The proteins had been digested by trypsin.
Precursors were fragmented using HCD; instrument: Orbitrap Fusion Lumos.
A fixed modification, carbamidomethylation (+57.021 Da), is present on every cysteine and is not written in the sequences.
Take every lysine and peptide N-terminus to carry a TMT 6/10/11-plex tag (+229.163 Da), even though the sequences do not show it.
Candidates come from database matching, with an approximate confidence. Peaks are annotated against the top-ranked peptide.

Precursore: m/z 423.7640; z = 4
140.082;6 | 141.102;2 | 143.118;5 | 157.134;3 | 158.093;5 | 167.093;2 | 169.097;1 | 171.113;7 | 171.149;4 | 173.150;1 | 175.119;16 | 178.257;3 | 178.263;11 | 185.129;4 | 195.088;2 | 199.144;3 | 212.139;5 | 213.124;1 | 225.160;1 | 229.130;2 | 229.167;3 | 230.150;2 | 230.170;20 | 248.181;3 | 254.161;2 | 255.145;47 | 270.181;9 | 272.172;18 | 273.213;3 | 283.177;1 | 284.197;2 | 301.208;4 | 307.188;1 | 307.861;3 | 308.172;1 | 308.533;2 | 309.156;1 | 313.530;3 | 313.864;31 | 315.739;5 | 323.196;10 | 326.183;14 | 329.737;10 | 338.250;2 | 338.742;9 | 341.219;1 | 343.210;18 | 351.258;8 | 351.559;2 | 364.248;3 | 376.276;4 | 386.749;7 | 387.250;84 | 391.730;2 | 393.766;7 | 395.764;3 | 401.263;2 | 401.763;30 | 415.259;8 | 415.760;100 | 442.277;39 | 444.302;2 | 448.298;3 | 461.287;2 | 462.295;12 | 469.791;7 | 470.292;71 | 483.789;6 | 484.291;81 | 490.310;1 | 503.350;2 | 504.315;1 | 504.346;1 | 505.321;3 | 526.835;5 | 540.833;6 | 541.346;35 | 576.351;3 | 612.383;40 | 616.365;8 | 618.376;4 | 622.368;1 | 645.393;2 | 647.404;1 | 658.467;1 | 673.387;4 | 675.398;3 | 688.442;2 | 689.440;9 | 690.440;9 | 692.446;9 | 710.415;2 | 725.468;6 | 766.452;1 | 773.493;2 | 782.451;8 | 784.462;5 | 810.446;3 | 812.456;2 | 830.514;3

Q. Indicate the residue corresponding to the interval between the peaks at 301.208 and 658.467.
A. The distance between the peaks is 357.259, which fits the residue mass of lysine (K) with a TMT 6/10/11-plex tag, 357.258.

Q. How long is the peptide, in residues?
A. 12 residues in total.

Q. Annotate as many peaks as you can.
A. y1 +R at 175.119 | y2 +P at 272.172 | y3 +A at 343.210 | y4 +V at 442.277 | y5 +V at 541.346 | y6 +A at 612.383 | y7 +L at 725.468 | y9^3 +GH at 307.188 | b1 +A at 301.208 | b2 +K at 658.467 | b2^2 at 329.737 | b3 +N(deam) at 773.493 | b3^2 at 387.250 | b4 +G at 830.514 | b4^2 at 415.760 | b5^2 +H at 484.291 | b5^3 at 323.196 | b6^2 +L at 540.833 | b7^2 +A at 576.351 | y1-NH3 at 158.093 | y2-H2O at 254.161 | y2-NH3 at 255.145 | y3-NH3 at 326.183 | a1 at 273.213 | AP-CO internal at 141.102 | AV-CO internal at 143.118 | LA-CO internal at 157.134 | GH-CO internal at 167.093 | AP internal at 169.097 | AV internal at 171.113 | VV-CO internal at 171.149 | LA internal at 185.129 | GH internal at 195.088 | VV internal at 199.144 | AVV internal at 270.181 | LAV internal at 284.197 | GHL internal at 308.172 | AVVA internal at 341.219 | cleaved tag at 230.170

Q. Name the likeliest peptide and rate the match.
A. AKN(deam)GHLAVVAPR
ID confidence: near certain, 99%
Next best: nothing close